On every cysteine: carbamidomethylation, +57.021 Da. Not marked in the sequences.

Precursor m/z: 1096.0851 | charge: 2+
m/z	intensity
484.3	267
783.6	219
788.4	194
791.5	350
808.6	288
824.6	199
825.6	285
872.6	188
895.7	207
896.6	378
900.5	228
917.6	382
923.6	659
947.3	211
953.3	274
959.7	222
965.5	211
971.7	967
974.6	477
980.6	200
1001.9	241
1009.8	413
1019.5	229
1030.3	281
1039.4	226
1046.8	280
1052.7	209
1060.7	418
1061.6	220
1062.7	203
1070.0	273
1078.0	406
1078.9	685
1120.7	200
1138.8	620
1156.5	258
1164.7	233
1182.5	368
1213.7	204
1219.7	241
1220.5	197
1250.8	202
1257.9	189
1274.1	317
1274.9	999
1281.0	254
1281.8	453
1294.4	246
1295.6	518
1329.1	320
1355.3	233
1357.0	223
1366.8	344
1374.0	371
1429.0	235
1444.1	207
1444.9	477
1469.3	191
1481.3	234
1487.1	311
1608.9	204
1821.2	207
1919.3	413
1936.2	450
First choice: NEGFQELVK(+8)EIANQVLDTK(+8) (confidence 99%)
Modifications: a heavy SILAC label on K9 and a heavy SILAC label on K19
Backbone bonds with an ion: 14 of 18
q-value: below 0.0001
Source protein: Elongation factor Ts (tsf, P64054)
Observed mass: 2190.156 Da
Fragment ions:
484.3	267	y(4)
783.6	219	n/a
788.4	194	n/a
791.5	350	n/a
808.6	288	y(7)-NH3 or y(14) 2+
824.6	199	n/a
825.6	285	y(7)
872.6	188	y(15) 2+
895.7	207	n/a
896.6	378	y(8)
900.5	228	b(8)-NH3
917.6	382	b(8)
923.6	659	n/a
947.3	211	n/a
953.3	274	n/a
959.7	222	n/a
965.5	211	n/a
971.7	967	n/a
974.6	477	y(17) 2+
980.6	200	n/a
1001.9	241	n/a
1009.8	413	y(9)
1019.5	229	n/a
1030.3	281	y(18)-H2O 2+
1039.4	226	y(18) 2+
1046.8	280	n/a
1052.7	209	n/a
1060.7	418	n/a
1061.6	220	n/a
1062.7	203	n/a
1070.0	273	n/a
1078.0	406	n/a
1078.9	685	n/a
1120.7	200	y(10)-H2O
1138.8	620	y(10)
1156.5	258	n/a
1164.7	233	b(10)-H2O
1182.5	368	b(10)
1213.7	204	n/a
1219.7	241	n/a
1220.5	197	n/a
1250.8	202	n/a
1257.9	189	y(11)-NH3
1274.1	317	n/a
1274.9	999	y(11)
1281.0	254	n/a
1281.8	453	n/a
1294.4	246	n/a
1295.6	518	b(11)
1329.1	320	n/a
1355.3	233	n/a
1357.0	223	y(12)-NH3
1366.8	344	b(12)
1374.0	371	y(12)
1429.0	235	n/a
1444.1	207	n/a
1444.9	477	n/a
1469.3	191	n/a
1481.3	234	n/a
1487.1	311	y(13)
1608.9	204	b(14)
1821.2	207	b(16)
1919.3	413	n/a
1936.2	450	b(17)

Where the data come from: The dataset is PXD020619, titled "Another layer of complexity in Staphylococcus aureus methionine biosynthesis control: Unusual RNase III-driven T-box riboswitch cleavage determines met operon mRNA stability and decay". Sample source (organism): Staphylococcus aureus subsp. aureus str. Newman. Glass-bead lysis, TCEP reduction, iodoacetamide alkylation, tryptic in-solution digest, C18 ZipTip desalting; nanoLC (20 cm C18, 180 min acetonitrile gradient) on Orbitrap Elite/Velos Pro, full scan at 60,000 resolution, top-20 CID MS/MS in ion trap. Enzyme: trypsin. The data were collected using CID fragmentation. Expect fragment mass errors of up to 0.5 m/z.